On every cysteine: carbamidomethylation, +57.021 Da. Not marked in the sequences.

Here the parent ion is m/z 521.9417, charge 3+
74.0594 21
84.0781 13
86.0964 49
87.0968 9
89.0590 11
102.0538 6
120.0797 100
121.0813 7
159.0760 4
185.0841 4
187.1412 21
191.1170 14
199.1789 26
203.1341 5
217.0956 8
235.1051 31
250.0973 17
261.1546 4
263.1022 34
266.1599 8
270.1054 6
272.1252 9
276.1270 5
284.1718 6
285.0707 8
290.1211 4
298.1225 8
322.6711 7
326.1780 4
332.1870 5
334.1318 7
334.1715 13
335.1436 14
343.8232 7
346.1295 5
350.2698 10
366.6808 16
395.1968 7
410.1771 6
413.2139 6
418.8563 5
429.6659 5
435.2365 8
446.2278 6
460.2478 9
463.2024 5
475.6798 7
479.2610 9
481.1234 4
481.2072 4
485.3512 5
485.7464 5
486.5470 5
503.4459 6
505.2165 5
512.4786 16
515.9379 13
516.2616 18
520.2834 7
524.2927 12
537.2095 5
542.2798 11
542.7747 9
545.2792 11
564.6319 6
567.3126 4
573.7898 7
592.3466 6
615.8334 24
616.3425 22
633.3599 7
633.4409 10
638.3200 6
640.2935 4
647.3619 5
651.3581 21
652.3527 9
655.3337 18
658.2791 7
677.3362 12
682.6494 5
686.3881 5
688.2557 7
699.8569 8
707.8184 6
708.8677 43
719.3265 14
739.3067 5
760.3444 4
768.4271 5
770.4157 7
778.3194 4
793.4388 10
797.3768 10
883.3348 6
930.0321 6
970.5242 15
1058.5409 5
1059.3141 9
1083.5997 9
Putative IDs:
1. FDAFLTTIIEEHK (prob. 0.99)
Modifications: none
Calculated mass: 1562.7981 Da
Intensity explained: 45%
Cleavages seen: 11 of 12
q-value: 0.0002
Residues whose order the peaks leave open: I9-E10
Fragment matches:
74.0594: y1(2+)
284.1718: y2
413.2139: y3
655.3337: y5
768.4271: y6
435.2365: y7(2+)
970.5242: y8
1083.5997: y9
615.8334: y10(2+)
651.3581: y11(2+)
708.8677: y12(2+)
263.1022: b2
481.2072: b4
266.1599: y2-18
395.1968: y3-18
638.3200: y5-17
699.8569: y12-18(2+)
463.2024: b4-18
677.3362: b6-18
235.1051: a2
515.9379: precursor-18(3+)
516.2616: precursor-17(3+)
86.0964: Imm-L/I
102.0538: Imm-E
120.0797: Imm-F
121.0813: Imm-F 13C

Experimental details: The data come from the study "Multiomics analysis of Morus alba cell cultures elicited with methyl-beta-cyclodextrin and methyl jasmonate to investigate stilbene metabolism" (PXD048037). The biological material was derived from Morus alba. The sample: material: suspension culture cells; extract: total protein, phenol extraction, tryptic digest; time: 48 h. The digesting enzyme was trypsin. The spectra come from 6550 iFunnel Q-TOF LC/MS, and fragmentation was by CID.